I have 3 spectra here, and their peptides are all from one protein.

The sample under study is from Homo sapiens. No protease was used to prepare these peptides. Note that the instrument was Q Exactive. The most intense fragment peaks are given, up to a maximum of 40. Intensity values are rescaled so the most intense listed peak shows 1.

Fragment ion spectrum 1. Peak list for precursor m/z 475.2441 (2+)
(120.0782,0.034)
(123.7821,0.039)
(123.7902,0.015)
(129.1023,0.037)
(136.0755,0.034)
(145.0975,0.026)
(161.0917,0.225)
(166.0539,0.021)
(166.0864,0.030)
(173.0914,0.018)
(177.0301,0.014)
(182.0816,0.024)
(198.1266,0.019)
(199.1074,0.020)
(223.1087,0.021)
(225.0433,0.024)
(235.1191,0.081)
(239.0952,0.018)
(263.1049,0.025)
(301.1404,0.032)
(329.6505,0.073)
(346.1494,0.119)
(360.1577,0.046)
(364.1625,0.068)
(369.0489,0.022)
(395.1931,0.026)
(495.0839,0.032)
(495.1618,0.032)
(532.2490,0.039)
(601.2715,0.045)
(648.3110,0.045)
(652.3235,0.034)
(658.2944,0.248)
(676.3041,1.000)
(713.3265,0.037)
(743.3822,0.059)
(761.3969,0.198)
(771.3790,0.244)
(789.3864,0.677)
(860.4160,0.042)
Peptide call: HPEPASGLAA (prob. 0.99)
Peaks accounted for: 161.0917 (y(2)); 235.1191 (b(2)); 301.1404 (b(6)-H2O++); 329.6505 (b(7)-H2O++); 346.1494 (b(3)-H2O); 364.1625 (b(3)); 395.1931 (b(8)++); 532.2490 (b(5)); 601.2715 (b(6)-H2O); 648.3110 (a(7)); 658.2944 (b(7)-H2O); 676.3041 (b(7)); 761.3969 (a(8)); 771.3790 (b(8)-H2O); 789.3864 (b(8)); 860.4160 (b(9))

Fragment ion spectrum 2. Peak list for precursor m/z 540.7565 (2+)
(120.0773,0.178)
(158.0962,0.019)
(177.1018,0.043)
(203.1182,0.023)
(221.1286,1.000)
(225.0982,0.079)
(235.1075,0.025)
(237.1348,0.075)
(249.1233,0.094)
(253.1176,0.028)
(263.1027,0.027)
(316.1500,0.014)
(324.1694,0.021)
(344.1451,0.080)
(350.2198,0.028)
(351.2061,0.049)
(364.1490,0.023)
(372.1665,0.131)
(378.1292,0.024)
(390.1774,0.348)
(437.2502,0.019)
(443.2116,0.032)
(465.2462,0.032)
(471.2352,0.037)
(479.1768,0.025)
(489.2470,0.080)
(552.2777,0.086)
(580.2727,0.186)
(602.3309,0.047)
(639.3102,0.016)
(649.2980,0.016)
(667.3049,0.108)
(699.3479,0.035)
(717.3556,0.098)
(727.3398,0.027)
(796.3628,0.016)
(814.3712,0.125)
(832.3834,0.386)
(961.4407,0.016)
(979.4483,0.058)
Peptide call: TFDDIVHSF (prob. 0.99)
Peaks accounted for: 221.1286 (a(2)); 225.0982 (int HS); 235.1075 (y(2)-H2O); 237.1348 (int VH); 249.1233 (b(2)); 253.1176 (y(2)); 263.1027 (int FD); 344.1451 (int DDI); 350.2198 (int IVH); 364.1490 (b(3)); 372.1665 (y(3)-H2O); 378.1292 (int FDD); 390.1774 (y(3)); 437.2502 (int IVHS); 443.2116 (int DDIV); 465.2462 (int DIVH); 471.2352 (y(4)-H2O); 479.1768 (b(4)); 489.2470 (y(4)); 602.3309 (y(5)); 699.3479 (y(6)-H2O); 717.3556 (y(6)); 814.3712 (y(7)-H2O); 832.3834 (y(7)); 961.4407 (y(8)-H2O); 979.4483 (y(8))

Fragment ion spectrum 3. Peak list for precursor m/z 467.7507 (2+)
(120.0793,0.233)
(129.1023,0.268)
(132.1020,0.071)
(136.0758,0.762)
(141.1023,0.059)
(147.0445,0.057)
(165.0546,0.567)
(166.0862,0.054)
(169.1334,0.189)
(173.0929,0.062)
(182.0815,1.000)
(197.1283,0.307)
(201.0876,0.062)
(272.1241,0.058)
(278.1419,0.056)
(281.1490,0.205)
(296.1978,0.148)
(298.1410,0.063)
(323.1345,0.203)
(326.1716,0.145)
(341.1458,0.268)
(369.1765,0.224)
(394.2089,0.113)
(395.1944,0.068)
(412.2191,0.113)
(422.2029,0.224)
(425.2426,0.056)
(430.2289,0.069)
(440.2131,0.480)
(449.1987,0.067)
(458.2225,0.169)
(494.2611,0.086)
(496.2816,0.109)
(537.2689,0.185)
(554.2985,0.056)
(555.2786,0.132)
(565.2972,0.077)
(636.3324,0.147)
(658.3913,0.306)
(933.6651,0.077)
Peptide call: EAASVPVVY (prob. 0.99)
Peaks accounted for: 136.0758 (Y immonium); 169.1334 (int VP-CO); 173.0929 (a(2)); 182.0815 (y(1)); 197.1283 (int VP); 201.0876 (b(2)); 272.1241 (b(3)); 281.1490 (y(2)); 296.1978 (int VPV); 341.1458 (b(4)-H2O); 430.2289 (a(5)); 440.2131 (b(5)-H2O); 458.2225 (b(5)); 537.2689 (b(6)-H2O); 555.2786 (b(6)); 636.3324 (b(7)-H2O)

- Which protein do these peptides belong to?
  Fatty acid synthase (FASN, P49327).